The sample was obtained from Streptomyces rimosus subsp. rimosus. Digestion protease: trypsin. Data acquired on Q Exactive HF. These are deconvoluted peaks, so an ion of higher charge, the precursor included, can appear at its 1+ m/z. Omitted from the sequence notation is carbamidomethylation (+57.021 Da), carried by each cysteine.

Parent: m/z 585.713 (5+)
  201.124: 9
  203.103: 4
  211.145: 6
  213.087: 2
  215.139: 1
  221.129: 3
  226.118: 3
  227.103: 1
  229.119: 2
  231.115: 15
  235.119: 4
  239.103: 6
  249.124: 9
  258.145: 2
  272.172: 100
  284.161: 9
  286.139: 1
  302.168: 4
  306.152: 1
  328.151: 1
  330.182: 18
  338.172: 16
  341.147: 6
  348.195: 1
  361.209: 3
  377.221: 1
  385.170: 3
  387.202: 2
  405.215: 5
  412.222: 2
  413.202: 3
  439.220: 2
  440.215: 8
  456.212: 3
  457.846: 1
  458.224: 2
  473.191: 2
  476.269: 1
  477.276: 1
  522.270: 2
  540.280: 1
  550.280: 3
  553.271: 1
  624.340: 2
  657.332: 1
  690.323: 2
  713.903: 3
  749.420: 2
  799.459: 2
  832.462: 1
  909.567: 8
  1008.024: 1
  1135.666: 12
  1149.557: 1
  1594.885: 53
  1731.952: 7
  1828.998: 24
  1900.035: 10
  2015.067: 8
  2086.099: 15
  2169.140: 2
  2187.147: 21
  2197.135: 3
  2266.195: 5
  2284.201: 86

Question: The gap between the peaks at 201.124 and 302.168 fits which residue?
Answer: Between the peaks lies a gap of 101.044, matching threonine (T), for which the residue mass is 101.048.

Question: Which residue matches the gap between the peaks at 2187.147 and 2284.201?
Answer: The step is 97.054; proline (P) has residue mass 97.053 and matches it.

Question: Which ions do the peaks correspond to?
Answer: y8 at 909.57; y10 +PE at 1135.67; y13++ +GPH at 713.90; y13+++ at 476.27; y14++ +A at 749.42; y15 +P at 1594.89; y16 +H at 1731.95; y17 +P at 1829.00; y18 +A at 1900.04; y19 +D at 2015.07; y20 +A at 2086.10; y21 +T at 2187.15; y22 +P at 2284.20; b2 +SL at 201.12; b3 +T at 302.17; y21-H2O at 2169.14; y22-H2O at 2266.20; b3-H2O at 284.16; b4-H2O at 413.20; PL internal at 211.15; LT internal at 215.14; PAG internal at 226.12; EP internal at 227.10; PH internal at 235.12; TEP internal at 328.15; PTAD internal at 385.17; PTADA internal at 456.21

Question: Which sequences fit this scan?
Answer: SLTEPLPTADAPHPAGPHPESPALRPLR
Chance of being right: 99%

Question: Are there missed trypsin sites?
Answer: No missed cleavages.

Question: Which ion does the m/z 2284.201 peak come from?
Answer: The peak at m/z 2284.201 is assigned to y22, which represents the last 22 residues (PTADAPHPAGPHPESPALRPLR), charge 1+.

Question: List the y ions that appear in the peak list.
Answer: y8, y10, y13, y14, y15, y16, y17, y18, y19, y20, y21 and y22.